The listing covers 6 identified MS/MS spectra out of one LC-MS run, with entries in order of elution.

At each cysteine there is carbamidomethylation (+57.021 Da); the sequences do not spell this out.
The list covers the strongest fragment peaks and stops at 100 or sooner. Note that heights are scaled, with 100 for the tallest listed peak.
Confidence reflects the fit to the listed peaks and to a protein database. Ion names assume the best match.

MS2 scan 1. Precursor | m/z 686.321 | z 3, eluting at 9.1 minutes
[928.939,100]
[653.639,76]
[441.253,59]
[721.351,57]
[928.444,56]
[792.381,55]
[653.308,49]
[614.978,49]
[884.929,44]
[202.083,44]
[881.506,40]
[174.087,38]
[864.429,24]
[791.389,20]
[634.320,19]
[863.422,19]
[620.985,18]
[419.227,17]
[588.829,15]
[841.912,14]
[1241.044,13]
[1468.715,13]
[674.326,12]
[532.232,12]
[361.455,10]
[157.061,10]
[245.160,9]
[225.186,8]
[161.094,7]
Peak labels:
419.23,y4
634.32,y6 +SQ
721.35,y7 +S
792.38,y8 +A
863.42,y9 +A
884.93,y18^2
928.44,y19^2 +S
202.08,b2 +NS
174.09,a2
928.94,y19^2 13C
Best match: NSSSTSSRTSAQAASSQSANK
Match confidence: probable
Modified residues: none; Monoisotopic mass: 2055.9417 Da

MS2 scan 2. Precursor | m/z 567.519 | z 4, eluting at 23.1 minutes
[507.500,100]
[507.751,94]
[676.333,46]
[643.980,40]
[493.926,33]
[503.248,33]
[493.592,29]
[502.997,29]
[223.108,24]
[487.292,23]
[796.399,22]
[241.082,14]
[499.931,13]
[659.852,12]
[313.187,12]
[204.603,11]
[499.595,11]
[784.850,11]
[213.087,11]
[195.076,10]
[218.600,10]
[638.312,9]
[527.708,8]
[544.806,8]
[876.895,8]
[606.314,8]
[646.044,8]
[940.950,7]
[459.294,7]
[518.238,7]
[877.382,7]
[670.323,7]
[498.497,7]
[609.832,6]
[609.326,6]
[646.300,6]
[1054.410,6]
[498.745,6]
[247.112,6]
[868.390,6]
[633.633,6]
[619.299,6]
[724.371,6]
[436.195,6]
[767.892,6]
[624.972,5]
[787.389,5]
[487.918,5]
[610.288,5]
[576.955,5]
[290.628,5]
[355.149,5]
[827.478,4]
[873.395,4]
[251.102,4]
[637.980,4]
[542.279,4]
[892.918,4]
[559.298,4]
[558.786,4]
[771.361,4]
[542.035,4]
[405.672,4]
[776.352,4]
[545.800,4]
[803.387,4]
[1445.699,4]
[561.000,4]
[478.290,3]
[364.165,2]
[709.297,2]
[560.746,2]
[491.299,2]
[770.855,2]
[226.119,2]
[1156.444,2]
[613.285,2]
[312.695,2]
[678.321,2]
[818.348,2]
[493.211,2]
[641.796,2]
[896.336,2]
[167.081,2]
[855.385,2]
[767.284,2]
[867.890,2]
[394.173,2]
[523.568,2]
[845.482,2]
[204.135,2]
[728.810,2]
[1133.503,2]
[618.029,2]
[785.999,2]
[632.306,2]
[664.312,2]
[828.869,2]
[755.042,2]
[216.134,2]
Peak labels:
459.29,y4
487.29,y9^2
544.81,y10^2 +D
609.33,y11^2 +E
659.85,y12^2 +T
724.37,y13^2 +E
767.89,y14^2 +S
796.40,y15^2 +G
576.96,y16^3 +H
624.97,y18^3 +GS
643.98,y19^3 +G
676.33,y20^3 +P
507.50,y20^4
241.08,b2 +(pyro)-QE
478.29,y9-H2O^2
787.39,y15-H2O^2
213.09,a2
313.19,int. PSK
436.20,int. PGGSH
493.21,int. PGGSHG
507.75,y20^4 13C
609.83,y11^2 13C
Best match: (pyro)-QEPGGSHGSETEDTGRSLPSKK
Match confidence: confident
Modified residues: cyclisation to pyroglutamate on the N-terminus; Monoisotopic mass: 2266.0462 Da

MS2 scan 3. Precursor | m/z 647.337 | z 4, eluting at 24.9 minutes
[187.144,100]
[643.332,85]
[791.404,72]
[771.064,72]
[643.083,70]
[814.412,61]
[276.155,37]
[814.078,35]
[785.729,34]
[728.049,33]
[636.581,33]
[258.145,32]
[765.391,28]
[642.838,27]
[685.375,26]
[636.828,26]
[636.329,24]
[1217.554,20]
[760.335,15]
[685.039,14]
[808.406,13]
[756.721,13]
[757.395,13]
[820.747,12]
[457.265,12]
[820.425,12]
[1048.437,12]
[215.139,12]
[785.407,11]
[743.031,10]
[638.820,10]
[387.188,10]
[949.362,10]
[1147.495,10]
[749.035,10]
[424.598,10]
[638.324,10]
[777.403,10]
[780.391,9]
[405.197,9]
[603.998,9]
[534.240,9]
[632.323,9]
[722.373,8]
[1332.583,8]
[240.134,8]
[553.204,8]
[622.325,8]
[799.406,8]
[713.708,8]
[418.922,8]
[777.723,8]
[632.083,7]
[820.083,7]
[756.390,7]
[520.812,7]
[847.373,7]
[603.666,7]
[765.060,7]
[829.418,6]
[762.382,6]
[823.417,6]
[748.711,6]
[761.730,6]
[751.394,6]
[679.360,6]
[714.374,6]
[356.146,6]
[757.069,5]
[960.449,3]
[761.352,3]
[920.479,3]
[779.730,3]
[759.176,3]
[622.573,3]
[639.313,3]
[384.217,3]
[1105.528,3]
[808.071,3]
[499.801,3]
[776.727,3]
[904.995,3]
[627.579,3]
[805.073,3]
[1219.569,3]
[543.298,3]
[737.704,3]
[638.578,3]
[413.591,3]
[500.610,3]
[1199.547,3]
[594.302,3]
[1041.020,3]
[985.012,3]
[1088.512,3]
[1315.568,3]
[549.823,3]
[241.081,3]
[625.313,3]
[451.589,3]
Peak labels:
276.16,y2 +EK
405.20,y3 +E
534.24,y4 +E
760.34,y6 +PE
847.37,y7 +S
960.45,y8 +L
1088.51,y9 +Q
1217.55,y10 +E
1332.58,y11 +D
791.40,y20^3
215.14,b2 +TI
549.82,b10^2
418.92,b11^3 +R
457.27,b12^3 +D
685.04,b18^3
728.05,b19^3 +E
771.06,b20^3 +E
814.08,b21^3 +E
258.15,y2-H2O
387.19,y3-H2O
1199.55,y10-H2O
1315.57,y11-NH3
905.00,b16-H2O^2
187.14,a2
642.84,p-H2O^4
643.08,p-NH3^4
356.15,int. PEE
643.33,p-NH3^4 13C
685.38,b18^3 13C
814.41,b21^3 13C
Best match: TIGTTVGRRRRDEQLSPEEEEK
Match confidence: confident
Modified residues: none; Monoisotopic mass: 2585.3158 Da

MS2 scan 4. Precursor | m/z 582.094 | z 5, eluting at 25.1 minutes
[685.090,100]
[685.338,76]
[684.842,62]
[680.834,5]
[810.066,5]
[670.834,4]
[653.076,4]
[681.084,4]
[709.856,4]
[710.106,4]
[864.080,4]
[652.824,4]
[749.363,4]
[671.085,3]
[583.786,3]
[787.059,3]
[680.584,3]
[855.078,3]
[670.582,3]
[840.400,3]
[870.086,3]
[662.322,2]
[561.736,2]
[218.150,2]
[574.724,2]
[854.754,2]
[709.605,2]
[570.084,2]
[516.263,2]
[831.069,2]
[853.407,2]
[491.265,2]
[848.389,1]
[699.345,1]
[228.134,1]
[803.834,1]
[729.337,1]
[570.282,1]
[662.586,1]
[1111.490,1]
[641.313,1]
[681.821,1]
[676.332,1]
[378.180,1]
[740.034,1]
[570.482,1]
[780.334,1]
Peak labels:
218.15,y2 +AK
378.18,y3 +C
491.27,y4 +L
780.33,y6 +CE
1111.49,y9 +PYA
853.41,y14^2
699.35,y17^3 +PHR
870.09,y22^3
228.13,b3 +AVG
Best match: AVGAGNQGRPHRHLTSRPYACELCAK
Match confidence: probable
Modified residues: only the fixed ones; Monoisotopic mass: 2905.4300 Da

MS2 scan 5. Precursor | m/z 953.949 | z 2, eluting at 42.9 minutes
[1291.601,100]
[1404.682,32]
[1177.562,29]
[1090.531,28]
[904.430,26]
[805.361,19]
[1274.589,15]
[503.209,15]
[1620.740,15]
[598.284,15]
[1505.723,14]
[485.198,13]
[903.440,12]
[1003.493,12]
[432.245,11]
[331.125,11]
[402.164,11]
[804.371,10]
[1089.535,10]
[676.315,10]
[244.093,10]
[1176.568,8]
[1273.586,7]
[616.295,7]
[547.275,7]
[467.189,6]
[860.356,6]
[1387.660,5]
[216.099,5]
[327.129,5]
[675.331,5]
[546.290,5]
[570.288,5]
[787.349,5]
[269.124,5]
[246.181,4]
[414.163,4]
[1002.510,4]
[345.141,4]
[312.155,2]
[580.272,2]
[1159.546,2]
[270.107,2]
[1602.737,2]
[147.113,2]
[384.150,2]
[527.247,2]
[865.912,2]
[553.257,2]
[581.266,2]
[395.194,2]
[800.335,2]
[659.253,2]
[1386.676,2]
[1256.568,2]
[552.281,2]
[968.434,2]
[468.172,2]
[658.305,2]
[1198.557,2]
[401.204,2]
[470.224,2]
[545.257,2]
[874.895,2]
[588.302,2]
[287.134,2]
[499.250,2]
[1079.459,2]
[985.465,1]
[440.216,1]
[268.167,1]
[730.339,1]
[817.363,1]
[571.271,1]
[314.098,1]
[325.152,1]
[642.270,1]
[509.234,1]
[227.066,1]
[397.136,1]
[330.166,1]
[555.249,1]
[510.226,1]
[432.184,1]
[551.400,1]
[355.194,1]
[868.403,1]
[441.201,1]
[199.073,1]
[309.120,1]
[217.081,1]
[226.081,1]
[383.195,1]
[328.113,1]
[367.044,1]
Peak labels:
147.11,y1 +K
246.18,y2 +V
432.25,y4 +GE
547.28,y5 +N(deam)
676.32,y6 +E
805.36,y7 +E
904.43,y8 +V
1003.49,y9 +V
1090.53,y10 +S
1177.56,y11 +S
1291.60,y12 +N
1404.68,y13 +I
1505.72,y14 +T
1620.74,y15 +D
287.13,b3 +ASQ
402.16,b4 +D
503.21,b5 +T
616.30,b6 +I
730.34,b7 +N
817.36,b8 +S
658.31,y6-H2O
787.35,y7-H2O
1159.55,y11-H2O
580.27,y11-H2O^2
1273.59,y12-H2O
1274.59,y12-NH3
1386.68,y13-H2O
1387.66,y13-NH3
1602.74,y15-H2O
865.91,y16-H2O^2
269.12,b3-H2O
270.11,b3-NH3
384.15,b4-H2O
485.20,b5-H2O
598.28,b6-H2O
800.34,b8-NH3
985.47,b10-H2O
588.30,a6
199.07,int. DT-H2O
216.10,int. SQ
217.08,int. DT
244.09,int. QD
312.16,int. DTI-H2O
327.13,int. QDT-H2O
330.17,int. DTI
331.13,int. SQD
345.14,int. QDT
Best match: ASQDTINSSVVEEN(deam)GEVK
Match confidence: confident
Modified residues: deamidation on N14; Monoisotopic mass: 1905.8803 Da

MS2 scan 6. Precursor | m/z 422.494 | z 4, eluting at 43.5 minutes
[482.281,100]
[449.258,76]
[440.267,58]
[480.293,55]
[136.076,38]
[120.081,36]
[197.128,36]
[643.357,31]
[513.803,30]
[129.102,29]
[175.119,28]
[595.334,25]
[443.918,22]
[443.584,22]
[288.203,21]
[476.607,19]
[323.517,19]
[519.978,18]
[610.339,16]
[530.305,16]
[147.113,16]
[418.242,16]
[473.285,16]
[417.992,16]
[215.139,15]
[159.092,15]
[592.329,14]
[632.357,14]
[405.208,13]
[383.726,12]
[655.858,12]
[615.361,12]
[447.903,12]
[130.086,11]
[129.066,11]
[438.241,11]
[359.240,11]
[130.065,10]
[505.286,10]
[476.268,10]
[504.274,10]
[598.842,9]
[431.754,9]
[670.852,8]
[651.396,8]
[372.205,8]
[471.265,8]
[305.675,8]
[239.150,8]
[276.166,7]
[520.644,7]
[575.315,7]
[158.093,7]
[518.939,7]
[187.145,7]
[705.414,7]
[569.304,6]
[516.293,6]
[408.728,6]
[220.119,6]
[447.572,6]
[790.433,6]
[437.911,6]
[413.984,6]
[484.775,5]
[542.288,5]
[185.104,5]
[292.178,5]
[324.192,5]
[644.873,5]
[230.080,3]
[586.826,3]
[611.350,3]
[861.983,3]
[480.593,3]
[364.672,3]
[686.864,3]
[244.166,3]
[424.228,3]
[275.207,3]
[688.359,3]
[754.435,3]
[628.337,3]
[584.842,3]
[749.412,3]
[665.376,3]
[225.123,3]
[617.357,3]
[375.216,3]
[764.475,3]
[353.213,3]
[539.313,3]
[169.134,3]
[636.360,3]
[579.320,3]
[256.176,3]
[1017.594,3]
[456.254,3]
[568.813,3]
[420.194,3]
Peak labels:
175.12,y1 +R
288.20,y2 +L
359.24,y3 +A
473.29,y4 +N
610.34,y5 +H
305.68,y5^2
383.73,y6^2 +R
440.27,y7^2 +I
513.80,y8^2 +F
595.33,y9^2 +Y
449.26,y10^3 +R
482.28,y11^3 +V
519.98,y12^3 +I
539.31,b8^2
443.58,b10^3 +HN
158.09,y1-NH3
456.25,y4-NH3
749.41,y6-NH3
375.22,y6-NH3^2
431.75,y7-NH3^2
505.29,y8-NH3^2
225.12,b2-H2O
324.19,b3-H2O
480.29,b4-H2O
643.36,b5-H2O
530.31,b8-H2O^2
598.84,b9-H2O^2
655.86,b10-H2O^2
215.14,a2
417.99,p-H2O^4
418.24,p-NH3^4
256.18,int. VR
120.08,immonium F
136.08,immonium Y
443.92,b10^3 13C
Best match: EIVRYFIRHNALR
Match confidence: confident
Modified residues: none; Monoisotopic mass: 1685.9478 Da

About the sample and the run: Sample organism: Homo sapiens. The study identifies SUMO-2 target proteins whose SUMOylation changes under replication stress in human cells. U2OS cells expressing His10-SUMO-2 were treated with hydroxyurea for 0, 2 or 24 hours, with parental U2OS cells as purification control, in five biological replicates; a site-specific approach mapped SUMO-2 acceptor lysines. Recorded for this sample: strain: U2OS; treatment: hydroxyurea; time: 24 h; extract: His10-SUMO-2 conjugate purification (denaturing). The protein sample was treated with trypsin for digestion. Fragmentation mode: HCD.